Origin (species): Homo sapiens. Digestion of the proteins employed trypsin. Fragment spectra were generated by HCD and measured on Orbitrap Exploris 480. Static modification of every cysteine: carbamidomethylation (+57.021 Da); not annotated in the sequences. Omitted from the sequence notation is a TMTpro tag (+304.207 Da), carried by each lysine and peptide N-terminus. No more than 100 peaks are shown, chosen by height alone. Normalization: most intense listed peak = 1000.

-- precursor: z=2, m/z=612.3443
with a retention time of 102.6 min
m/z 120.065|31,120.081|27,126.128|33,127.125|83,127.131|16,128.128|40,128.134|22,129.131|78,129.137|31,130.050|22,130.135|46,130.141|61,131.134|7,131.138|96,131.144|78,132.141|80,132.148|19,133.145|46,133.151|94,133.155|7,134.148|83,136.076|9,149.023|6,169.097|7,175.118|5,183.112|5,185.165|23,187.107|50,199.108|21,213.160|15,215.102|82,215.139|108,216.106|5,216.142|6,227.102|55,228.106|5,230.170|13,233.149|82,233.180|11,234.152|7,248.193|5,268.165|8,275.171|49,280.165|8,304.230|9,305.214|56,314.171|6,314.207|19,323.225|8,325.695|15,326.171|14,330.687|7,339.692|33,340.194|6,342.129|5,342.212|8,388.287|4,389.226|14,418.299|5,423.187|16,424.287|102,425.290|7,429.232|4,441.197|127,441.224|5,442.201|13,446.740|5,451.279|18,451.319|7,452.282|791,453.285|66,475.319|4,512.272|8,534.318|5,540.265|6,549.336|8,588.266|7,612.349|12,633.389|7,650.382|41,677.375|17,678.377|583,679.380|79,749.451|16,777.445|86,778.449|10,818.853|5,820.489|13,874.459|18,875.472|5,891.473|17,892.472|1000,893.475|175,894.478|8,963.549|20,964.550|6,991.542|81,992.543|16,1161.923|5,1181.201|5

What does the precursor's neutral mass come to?
1222.674 Da, i.e. (m/z − 1.00728) × 2.

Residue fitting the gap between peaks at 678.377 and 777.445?
The residue mass of valine (V) is 99.068, which matches the gap of 99.068.

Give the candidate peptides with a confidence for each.
1. FPEVDVLT: 0.99

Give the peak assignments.
120.07 [y1+], 120.08 [imm(F)], 126.13 [tag reporter], 127.13 [tag reporter], 127.13 [tag reporter], 128.13 [tag reporter], 128.13 [tag reporter], 129.13 [tag reporter], 129.14 [tag reporter], 130.14 [tag reporter], 130.14 [tag reporter], 131.13 [tag reporter], 131.14 [tag reporter], 131.14 [tag reporter], 132.14 [tag reporter], 132.15 [tag reporter], 133.15 [tag reporter], 133.15 [tag reporter], 133.16 [tag reporter], 134.15 [tag reporter], 185.17 [internal VL-CO], 187.11 [internal VD-CO], 199.11 [internal PE-CO], 213.16 [internal VL], 215.10 [internal VD], 215.14 [y2-H2O+], 216.11 [internal VD isotope], 216.14 [y2-H2O+ isotope], 227.10 [internal PE], 228.11 [internal PE isotope], 233.15 [y2+], 234.15 [y2+ isotope], 305.21 [whole tag], 314.17 [internal VDV], 314.21 [y3-H2O+], 326.17 [internal PEV], 424.29 [a1+], 425.29 [a1+ isotope], 429.23 [y4-H2O+], 441.20 [internal PEVD], 442.20 [internal PEVD isotope], 452.28 [b1+], 453.29 [b1+ isotope], 540.27 [internal PEVDV], 549.34 [b2+], 612.35 [precursor++], 650.38 [a3+], 678.38 [b3+], 679.38 [b3+ isotope], 749.45 [a4+], 777.45 [b4+], 778.45 [b4+ isotope], 874.46 [b5-H2O+], 892.47 [b5+], 893.48 [b5+ isotope], 894.48 [b5+ 2nd isotope], 963.55 [a6+], 964.55 [a6+ isotope], 991.54 [b6+], 992.54 [b6+ isotope]

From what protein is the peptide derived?
Apolipoprotein B-100 (APOB, P04114), residues 3791 to 3798.

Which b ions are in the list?
b1, b2, b3, b4, b5 and b6.

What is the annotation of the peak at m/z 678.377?
The ion observed at m/z 678.377 is b3+. It represents the first 3 residues (FPE), charge 1+.

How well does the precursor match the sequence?
By calculation the m/z is 612.3458, which means an error of -2.4 ppm.